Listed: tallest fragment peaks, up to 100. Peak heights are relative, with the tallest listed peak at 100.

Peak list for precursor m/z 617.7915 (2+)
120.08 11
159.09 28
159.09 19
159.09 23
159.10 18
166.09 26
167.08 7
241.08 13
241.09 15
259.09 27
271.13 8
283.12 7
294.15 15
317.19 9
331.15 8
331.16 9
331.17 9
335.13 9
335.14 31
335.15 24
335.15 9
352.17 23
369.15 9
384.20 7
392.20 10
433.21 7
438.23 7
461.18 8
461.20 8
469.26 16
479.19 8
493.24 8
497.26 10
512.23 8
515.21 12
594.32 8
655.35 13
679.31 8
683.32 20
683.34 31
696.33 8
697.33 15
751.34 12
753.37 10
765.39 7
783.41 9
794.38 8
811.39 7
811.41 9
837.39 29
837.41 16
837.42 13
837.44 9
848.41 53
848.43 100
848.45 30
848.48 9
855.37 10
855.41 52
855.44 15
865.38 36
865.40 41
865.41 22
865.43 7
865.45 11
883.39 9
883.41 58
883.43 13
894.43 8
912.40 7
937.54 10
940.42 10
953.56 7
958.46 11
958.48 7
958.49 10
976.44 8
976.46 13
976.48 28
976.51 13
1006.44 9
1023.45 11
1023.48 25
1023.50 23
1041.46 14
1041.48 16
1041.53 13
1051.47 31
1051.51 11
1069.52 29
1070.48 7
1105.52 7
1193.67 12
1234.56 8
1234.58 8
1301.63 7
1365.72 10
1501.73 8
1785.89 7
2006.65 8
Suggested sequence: EEQPRGWWF (0.99)
PTMs: none | Elemental formula: C59H75N15O15 | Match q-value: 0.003 | From protein: Esterase OVCA2 (OVCA2, Q8WZ82) | Position in protein: 67-75 | Neutral mass: 1233.568 Da | Order not fixed by the main ion series: Q3-G6
Fragment annotation: 166.09 y1; 352.17 y2; 976.48 y7; 1105.52 y8; 697.33 b6; 883.41 b7; 241.08 b2-18; 865.40 b7-18; 433.21 b7-18^2; 1051.47 b8-18; 855.41 a7; 1234.56 prec; 683.34 internal PRGWW; 120.08 immonium F; 159.09 immonium W

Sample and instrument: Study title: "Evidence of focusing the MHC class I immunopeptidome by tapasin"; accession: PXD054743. Organism of origin: Homo sapiens. The study asks whether the peptide-editing chaperone tapasin focuses the MHC class I peptide repertoire toward high-affinity ligands. MHC class I peptides were eluted from 721.220 cells engineered to express tapasin and one of three closely related allomorphs: HLA-B*44:02 (tapasin dependent), HLA-B*44:05 (tapasin independent) or HLA-B*44:05 W147A (tapasin dependent). The peptides of each line were fractionated into pools and analysed by mass spectrometry. Non-denaturing cell lysis, MHC class I immunoaffinity purification with pan-HLA class I antibody W6/32, acid elution of peptides, fractionation into 9 peptide pools per line; DDA on a SCIEX TripleTOF 5600+. The sample: strain: LCL 721.220; material: B-lymphoblast cell line; genotype: HLA-B*44:02 with tapasin; extract: MHC class I immunoaffinity purified peptides, acid eluted; fraction: 5. A protease was not used on the sample before the peptides were measured. MS/MS acquired on TripleTOF 5600.